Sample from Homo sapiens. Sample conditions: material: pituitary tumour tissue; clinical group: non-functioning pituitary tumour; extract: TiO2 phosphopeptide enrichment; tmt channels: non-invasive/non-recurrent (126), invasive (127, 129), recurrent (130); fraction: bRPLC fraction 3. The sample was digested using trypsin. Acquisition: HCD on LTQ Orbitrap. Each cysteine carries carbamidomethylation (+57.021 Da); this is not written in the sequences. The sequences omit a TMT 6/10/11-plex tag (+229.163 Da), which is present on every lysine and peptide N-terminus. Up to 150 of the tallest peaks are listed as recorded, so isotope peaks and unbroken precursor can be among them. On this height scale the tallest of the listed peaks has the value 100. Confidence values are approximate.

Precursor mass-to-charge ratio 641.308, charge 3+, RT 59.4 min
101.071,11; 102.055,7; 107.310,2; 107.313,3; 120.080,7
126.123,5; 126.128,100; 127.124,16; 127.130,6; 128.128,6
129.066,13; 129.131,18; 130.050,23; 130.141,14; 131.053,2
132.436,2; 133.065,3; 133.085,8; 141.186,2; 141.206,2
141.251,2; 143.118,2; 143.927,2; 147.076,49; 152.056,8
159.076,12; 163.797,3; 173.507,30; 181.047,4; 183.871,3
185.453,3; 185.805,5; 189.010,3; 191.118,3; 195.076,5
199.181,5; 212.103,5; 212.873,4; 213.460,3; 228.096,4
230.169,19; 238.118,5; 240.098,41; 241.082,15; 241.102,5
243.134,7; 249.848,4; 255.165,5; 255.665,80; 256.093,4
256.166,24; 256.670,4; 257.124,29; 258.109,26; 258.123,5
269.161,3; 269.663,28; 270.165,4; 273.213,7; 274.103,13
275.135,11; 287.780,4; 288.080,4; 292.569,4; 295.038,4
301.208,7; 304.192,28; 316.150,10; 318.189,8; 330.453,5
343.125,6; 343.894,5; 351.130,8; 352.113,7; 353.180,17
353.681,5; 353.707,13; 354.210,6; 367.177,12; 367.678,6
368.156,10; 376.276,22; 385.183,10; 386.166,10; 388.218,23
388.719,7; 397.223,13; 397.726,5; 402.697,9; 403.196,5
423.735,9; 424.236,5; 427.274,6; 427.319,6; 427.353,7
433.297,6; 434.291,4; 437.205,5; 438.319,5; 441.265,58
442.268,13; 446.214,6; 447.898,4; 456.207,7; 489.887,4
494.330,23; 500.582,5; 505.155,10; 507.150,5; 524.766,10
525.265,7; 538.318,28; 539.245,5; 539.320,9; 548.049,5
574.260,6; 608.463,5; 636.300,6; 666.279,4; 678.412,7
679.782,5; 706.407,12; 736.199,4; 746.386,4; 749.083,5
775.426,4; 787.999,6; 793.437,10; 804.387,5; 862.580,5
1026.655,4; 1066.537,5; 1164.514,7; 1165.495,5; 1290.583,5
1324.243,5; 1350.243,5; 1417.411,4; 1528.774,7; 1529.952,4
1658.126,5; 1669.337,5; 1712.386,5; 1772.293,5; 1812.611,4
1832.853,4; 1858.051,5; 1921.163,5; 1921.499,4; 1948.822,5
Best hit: AAS[Phospho]PPASASDLIEQQQ (prob. 0.99)
Modifications: phosphorylation on S3
Calculated mass: 1920.9033 Da
Share of listed intensity explained: 39%
Bonds covered: 7 of 15
Taxon: Homo sapiens
Peptide ends: one end was not made by the enzyme
Peak assignments:
147.076,y_1+
275.135,y_2+
301.208,b_1+
539.245,b_3+
636.300,b_4+
804.387,b_6+
1164.514,b_10+
129.066,y_1-H2O+
257.124,y_2-H2O+
258.109,y_2-NH3+
385.183,y_3-H2O+
386.166,y_3-NH3+
441.265,b_3-H3PO4+
538.318,b_4-H3PO4+
706.407,b_6-H3PO4+
793.437,b_7-H3PO4+
1066.537,b_10-H3PO4+
273.213,a_1+
256.093,int ASD-H2O
274.103,int ASD
316.150,int SDL
353.180,int PPAS
101.071,imm Q
102.055,imm E
230.169,whole tag
126.123,reporter ion
126.128,reporter ion
127.124,reporter ion
127.130,reporter ion
128.128,reporter ion
129.131,reporter ion
130.141,reporter ion
442.268,b_3-H3PO4+ M+1
539.320,b_4-H3PO4+ M+1